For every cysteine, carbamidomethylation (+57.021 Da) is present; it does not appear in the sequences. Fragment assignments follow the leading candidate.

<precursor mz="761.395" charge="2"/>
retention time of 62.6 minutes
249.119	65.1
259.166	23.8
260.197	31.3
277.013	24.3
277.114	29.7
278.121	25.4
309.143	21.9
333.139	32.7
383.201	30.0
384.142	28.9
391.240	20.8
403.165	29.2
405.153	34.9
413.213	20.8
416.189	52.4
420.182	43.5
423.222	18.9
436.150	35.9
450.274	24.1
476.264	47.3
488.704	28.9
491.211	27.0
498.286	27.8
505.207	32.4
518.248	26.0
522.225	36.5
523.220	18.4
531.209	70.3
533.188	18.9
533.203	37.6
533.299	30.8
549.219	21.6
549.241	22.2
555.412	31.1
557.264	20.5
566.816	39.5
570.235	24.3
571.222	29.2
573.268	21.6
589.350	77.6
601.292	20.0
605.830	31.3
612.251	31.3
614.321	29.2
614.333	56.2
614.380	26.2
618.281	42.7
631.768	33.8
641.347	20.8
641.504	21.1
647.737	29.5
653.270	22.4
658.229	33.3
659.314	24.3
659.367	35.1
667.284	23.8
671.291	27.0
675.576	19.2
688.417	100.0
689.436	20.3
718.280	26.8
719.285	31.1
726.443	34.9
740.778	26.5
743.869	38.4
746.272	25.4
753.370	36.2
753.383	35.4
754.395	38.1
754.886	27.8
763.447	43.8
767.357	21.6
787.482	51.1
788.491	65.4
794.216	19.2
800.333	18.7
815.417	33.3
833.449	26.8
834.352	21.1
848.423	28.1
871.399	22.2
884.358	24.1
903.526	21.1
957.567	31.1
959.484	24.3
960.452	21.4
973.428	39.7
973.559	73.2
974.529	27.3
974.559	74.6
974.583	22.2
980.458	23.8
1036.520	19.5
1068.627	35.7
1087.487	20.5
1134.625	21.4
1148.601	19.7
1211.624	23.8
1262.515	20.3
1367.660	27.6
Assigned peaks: 260.197 -> y2 +LK; 476.264 -> y4 +TD; 589.350 -> y5 +L; 688.417 -> y6 +V; 787.482 -> y7 +V; 973.559 -> y8 +W; 277.114 -> b2 +FE; 549.219 -> b5 +NGT; 614.333 -> y11-H2O^2; 531.209 -> b5-H2O; 718.280 -> b6-NH3; 249.119 -> a2; 974.559 -> y8 M+1
Likeliest peptide: FENGTWVVLTDLK 0.99
Modified residues: none
Chemical formula: C71H108N16O21
Explained intensity: 23%
Bond coverage: 7 of 12
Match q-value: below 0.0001
Measured neutral mass: 1520.775 Da
Order not fixed by the main ion series: F1-E2, N3-T5, T10-D11, L12-K13

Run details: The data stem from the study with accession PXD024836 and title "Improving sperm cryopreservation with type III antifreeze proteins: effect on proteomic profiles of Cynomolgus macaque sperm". Sample conditions: organism: Macaca fascicularis; material: sperm. Proteolysis was carried out with trypsin. Note that the instrument was timsTOF Pro.